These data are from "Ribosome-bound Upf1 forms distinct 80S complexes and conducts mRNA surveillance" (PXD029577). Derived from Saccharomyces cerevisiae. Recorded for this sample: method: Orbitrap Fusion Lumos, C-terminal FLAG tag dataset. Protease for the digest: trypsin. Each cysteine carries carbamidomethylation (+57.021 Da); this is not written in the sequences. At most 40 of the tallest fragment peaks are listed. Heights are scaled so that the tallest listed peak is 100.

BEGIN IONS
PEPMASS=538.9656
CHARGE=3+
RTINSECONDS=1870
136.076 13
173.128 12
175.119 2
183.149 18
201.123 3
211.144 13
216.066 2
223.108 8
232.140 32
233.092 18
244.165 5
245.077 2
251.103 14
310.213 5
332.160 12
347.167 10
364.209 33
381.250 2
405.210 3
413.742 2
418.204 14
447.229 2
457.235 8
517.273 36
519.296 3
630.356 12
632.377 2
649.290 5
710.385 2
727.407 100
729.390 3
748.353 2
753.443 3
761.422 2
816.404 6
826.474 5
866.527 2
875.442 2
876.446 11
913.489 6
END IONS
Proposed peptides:
#1 ICRPLIIVSDGQSR with an M+1 precursor, 85%
Explained intensity: 4%
Cleavages seen: 5 of 13
Assignments: [(175.12, "y1+"), (447.23, "y4+"), (649.29, "y6+"), (748.35, "y7+"), (753.44, "b6+"), (866.53, "b7+")]